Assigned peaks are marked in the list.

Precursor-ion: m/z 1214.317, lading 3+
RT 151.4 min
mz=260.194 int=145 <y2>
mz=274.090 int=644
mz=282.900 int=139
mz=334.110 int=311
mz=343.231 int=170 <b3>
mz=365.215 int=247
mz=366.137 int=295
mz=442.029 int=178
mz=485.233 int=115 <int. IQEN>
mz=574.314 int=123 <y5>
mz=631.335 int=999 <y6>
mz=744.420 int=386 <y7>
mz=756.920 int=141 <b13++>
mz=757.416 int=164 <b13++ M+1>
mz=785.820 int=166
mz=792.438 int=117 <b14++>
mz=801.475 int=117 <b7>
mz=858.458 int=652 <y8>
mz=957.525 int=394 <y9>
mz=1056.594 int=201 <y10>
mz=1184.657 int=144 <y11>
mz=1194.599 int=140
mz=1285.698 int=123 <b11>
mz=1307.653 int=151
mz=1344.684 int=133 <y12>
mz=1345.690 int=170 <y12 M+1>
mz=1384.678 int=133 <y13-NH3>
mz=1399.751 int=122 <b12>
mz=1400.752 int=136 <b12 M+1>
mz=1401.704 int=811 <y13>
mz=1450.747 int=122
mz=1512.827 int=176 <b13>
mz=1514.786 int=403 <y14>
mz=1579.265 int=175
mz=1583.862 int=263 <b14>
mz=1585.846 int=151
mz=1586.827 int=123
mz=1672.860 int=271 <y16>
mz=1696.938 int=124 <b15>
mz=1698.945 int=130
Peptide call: KLTPFTIQENLNLALNSASAIGC[Carbamidomethyl]QVVNIGAQDLK
Certainty: 99%
Modified residues: carbamidomethylation on C23
Cleavages seen: 19 of 33
Organism: Sparus aurata
Order not shown by the fragments: K1-T3, P4-I7, Q8-L11, N16-A18, S19-A20, A30-D32, L33-K34

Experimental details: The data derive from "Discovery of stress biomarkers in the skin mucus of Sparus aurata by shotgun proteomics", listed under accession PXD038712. The sample was taken from Sparus aurata. Sample conditions: material: skin mucus; treatment: repeated net-handling. The enzyme used for digestion was trypsin. These spectra were measured on Q Exactive.